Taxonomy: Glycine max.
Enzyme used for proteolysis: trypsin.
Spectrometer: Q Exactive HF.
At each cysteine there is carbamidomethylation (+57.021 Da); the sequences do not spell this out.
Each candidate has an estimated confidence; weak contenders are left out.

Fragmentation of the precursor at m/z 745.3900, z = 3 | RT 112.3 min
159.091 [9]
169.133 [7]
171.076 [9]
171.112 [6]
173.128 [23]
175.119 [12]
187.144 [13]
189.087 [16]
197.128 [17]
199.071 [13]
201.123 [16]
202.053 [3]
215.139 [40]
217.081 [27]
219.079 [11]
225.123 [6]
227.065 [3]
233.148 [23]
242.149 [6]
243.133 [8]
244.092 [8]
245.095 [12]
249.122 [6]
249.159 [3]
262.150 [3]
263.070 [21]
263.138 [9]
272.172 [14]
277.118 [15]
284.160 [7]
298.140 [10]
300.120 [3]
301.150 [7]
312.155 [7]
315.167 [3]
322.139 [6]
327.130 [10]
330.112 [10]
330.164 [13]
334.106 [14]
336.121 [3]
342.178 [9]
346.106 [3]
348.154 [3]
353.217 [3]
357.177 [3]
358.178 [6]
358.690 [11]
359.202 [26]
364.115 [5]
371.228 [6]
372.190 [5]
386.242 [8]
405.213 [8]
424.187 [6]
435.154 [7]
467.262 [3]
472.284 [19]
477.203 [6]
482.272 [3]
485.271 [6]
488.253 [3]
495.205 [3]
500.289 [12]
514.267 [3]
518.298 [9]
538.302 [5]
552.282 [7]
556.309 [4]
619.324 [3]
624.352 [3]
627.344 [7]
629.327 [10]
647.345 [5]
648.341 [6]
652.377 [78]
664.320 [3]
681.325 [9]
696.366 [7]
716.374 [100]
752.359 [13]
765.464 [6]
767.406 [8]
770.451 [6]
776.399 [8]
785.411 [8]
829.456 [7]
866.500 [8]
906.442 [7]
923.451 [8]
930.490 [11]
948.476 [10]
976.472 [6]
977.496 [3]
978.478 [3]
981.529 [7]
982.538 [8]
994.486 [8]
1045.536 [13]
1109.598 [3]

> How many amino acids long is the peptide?
22 amino acid residues.

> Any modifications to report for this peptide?
Yes, it bears oxidation on M18.

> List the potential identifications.
LGSGVAAASAYLQDTIPM[Oxidation]IPSR [99%]

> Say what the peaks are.
b2	171.112
y1	175.119
int. VAA	242.149
y2	262.150
int. GSGV	301.150
int. DTI-H2O	312.155
b4	315.167
int. SAY	322.139
int. DTI	330.164
y3-NH3	342.178
int. LQD	357.177
int. IPM[Oxidation]	358.178
y6++	358.690
y3	359.202
int. YLQ	405.213
b6-H2O	467.262
y4	472.284
b6	485.271
y9-H2O++	514.267
b7-H2O	538.302
b7	556.309
y5	619.324
b8	627.344
y6-CH4SO	652.377
b9-H2O	696.366
y6	716.374
y7-CH4SO	765.464
b10-H2O	767.406
b10	785.411
y7	829.456
b11	948.476
y9-CH4SO	981.529
y9-CH4SO 13C	982.538
y9	1045.536
y10-CH4SO	1109.598